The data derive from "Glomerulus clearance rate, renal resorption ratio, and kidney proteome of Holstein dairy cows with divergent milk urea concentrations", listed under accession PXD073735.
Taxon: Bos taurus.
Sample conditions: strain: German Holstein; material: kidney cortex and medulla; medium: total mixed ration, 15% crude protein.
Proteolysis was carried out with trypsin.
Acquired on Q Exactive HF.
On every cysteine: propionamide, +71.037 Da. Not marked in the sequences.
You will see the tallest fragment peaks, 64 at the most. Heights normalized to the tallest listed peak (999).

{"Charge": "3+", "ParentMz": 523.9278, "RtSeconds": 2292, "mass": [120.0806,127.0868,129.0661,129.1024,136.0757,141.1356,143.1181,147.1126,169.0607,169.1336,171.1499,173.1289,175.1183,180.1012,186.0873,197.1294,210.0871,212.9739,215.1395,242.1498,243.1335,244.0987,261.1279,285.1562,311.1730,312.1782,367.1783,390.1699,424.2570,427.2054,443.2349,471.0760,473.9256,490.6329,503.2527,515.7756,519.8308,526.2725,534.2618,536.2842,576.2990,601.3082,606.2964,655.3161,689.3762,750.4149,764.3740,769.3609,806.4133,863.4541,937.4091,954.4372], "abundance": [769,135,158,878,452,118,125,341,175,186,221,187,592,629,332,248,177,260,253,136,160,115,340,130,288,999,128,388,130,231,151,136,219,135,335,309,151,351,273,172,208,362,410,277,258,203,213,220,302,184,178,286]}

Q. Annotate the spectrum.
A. 175.1183 is y1 +R | 312.1782 is y2 +H | 427.2054 is y3 +D | 526.2725 is y4 +V | 655.3161 is y5 +E | 769.3609 is y6 +N | 954.4372 is y8 +GQ | 534.2618 is y9²⁺ +L | 261.1279 is b2 +IM[Oxidation] | 390.1699 is b3 +E | 503.2527 is b4 +L | 937.4091 is y8-NH3 | 197.1294 is b2-CH4SO

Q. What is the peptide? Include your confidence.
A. IM[Oxidation]ELLGQNEVDHR
Estimated confidence: high
Runners-up: nothing close
Likely interfering peptide: AGLSIYGNPR (2+, m/z 524.28): 129.0661 is b2 | 242.1498 is b3 | 443.2349 is y4 | 606.2964 is y5 | 806.4133 is y7